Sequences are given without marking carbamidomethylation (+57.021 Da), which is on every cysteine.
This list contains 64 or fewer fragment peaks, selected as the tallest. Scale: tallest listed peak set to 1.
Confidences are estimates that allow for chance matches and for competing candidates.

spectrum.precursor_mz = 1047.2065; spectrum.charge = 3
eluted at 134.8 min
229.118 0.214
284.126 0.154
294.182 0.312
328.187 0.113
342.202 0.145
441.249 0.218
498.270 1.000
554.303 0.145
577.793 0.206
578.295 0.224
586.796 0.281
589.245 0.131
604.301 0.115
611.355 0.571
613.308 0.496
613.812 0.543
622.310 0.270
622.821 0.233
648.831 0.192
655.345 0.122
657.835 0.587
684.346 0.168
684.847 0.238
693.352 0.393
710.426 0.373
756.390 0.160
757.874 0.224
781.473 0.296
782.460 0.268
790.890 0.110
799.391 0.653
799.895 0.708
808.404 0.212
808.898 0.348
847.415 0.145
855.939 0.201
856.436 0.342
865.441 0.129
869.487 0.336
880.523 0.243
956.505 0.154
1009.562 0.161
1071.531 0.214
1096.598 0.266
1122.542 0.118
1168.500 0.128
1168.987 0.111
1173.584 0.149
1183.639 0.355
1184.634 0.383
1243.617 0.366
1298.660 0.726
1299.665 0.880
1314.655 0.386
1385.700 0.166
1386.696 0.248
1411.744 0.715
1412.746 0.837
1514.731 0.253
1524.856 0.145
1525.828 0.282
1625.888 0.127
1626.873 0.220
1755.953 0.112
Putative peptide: RTGPAATTLSDTAAAETLIDSSEVAVIGFFK, probability 99%
Calculated monoisotopic mass: 3138.6085 Da
Explained intensity: 85%
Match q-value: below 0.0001
Observed mass: 3138.598 Da
Residues whose order the peaks leave open: R1-A6, F30-K31
Peak assignments:
294.182 → y2
441.249 → y3
498.270 → y4
611.355 → y5
710.426 → y6
781.473 → y7
880.523 → y8
1009.562 → y9
1096.598 → y10
1183.639 → y11
1298.660 → y12
1411.744 → y13
1524.856 → y14
1625.888 → y15
554.303 → b6
655.345 → b7
756.390 → b8
869.487 → b9
956.505 → b10
1071.531 → b11
586.796 → b12^2+
1243.617 → b13
622.310 → b13^2+
1314.655 → b14
657.835 → b14^2+
1385.700 → b15
693.352 → b15^2+
1514.731 → b16
757.874 → b16^2+
808.404 → b17^2+
577.793 → b12-H2O^2+
578.295 → b12-NH3^2+
613.308 → b13-H2O^2+
613.812 → b13-NH3^2+
648.831 → b14-H2O^2+
684.346 → b15-H2O^2+
684.847 → b15-NH3^2+
799.391 → b17-H2O^2+
799.895 → b17-NH3^2+
855.939 → b18-H2O^2+
856.436 → b18-NH3^2+
229.118 → ID internal
342.202 → LID internal
1184.634 → y11 isotope
1299.665 → y12 isotope
1386.696 → b15 isotope
1412.746 → y13 isotope

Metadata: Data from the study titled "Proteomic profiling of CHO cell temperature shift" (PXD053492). The sample was prepared from Cricetulus griseus. The sample: strain: CHO-K1 (monoclonal antibody producing); material: cells; medium: SFM-II; treatment: temperature shift to 31 °C. Enzyme used for proteolysis: trypsin. Fragmentation was carried out by HCD, with Orbitrap Eclipse as the instrument.